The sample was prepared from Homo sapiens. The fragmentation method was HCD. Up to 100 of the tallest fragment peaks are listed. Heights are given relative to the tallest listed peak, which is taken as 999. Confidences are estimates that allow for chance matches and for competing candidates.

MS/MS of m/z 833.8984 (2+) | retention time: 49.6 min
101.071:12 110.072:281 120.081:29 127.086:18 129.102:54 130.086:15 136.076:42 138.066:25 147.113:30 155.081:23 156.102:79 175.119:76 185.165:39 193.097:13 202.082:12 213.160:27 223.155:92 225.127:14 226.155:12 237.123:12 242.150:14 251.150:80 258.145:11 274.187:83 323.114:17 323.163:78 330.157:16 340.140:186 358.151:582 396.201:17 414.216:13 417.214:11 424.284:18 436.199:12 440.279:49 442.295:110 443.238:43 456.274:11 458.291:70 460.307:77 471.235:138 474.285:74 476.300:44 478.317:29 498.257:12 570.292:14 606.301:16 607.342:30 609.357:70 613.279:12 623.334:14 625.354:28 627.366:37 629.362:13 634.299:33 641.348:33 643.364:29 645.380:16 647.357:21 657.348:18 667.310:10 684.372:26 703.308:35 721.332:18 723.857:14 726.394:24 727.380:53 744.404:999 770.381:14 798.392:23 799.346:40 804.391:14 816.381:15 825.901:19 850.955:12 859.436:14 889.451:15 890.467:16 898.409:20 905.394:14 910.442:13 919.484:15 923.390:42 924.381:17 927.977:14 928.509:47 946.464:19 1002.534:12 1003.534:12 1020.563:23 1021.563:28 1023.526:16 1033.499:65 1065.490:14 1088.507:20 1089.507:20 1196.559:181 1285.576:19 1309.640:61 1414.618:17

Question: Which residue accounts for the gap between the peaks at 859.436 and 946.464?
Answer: Peak-to-peak difference 87.028; matches serine (S), residue mass 87.032.

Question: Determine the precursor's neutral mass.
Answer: Subtract 1.00728 from the m/z and multiply the result by 2: 1665.782 Da.

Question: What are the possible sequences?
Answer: GYHIYSSDPPFEVR
Estimated confidence: near certain
Other candidates: none in contention

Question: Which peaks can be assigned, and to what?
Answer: {"y1": 175.12, "y2": 274.19, "y5": 647.36, "y6": 744.40, "y7": 859.44, "y8": 946.46, "y9": 1033.50, "y10": 1196.56, "y11": 1309.64, "y12++": 723.86, "b3": 358.15, "b4": 471.24, "b5": 634.30, "b6": 721.33, "b8": 923.39, "y6-H2O": 726.39, "y6-NH3": 727.38, "b3-H2O": 340.14, "a2": 193.10, "a3": 330.16, "a4": 443.24, "a5": 606.30, "internal HI-CO": 223.16, "internal HI": 251.15, "internal YHI": 414.22, "internal PPFEV": 570.29, "imm H": 110.07, "imm F": 120.08, "imm Y": 136.08}

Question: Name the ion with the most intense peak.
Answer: The peak at m/z 744.404 belongs to y6, i.e. the last 6 residues (PPFEVR), charge 1+.

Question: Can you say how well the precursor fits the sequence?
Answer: The error is +2.1 ppm relative to the theoretical m/z of 833.8966.

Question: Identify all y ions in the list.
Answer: y1, y2, y5, y6, y7, y8, y9, y10, y11 and y12.